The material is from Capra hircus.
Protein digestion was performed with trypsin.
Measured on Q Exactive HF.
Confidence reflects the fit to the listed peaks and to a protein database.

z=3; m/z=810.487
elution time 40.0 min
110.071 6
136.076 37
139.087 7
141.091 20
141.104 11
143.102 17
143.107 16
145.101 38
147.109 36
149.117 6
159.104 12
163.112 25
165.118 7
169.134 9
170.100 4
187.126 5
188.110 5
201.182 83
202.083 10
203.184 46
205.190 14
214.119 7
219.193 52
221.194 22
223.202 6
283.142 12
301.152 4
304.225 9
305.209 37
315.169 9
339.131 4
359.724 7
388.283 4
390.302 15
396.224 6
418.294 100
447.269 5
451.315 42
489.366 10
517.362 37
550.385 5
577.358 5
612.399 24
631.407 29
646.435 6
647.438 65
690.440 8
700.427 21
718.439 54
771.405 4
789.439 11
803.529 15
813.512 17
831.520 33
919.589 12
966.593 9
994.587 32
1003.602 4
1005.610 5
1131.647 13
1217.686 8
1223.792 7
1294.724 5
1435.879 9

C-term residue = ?
Lysine, i.e. K.

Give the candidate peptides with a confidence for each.
(+304.21)-LVNSLYPDGSK(+304.21)PVK(+304.21)
Probability: 0.99

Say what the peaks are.
136.076 Imm-Y, 202.083 internal NS, 214.119 internal VN, 283.142 internal VNS-H2O, 301.152 internal VNS, 390.302 a1, 418.294 b1, 451.315 y1, 489.366 a2, 517.362 b2, 550.385 y2, 577.358 internal GSK(+304.21), 612.399 y6^2, 631.407 b3, 647.438 y3, 690.440 a4, 700.427 b4-H2O, 718.439 b4, 789.439 internal PDGSK(+304.21), 803.529 a5, 813.512 b5-H2O, 831.520 b5, 966.593 a6, 994.587 b6, 1223.792 y6, 1435.879 y8

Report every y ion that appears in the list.
y1, y2, y3, y6 and y8.

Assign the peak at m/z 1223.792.
The peak at m/z 1223.792 is assigned to y6, which represents the last 6 residues (GSKPVK), charge 1+.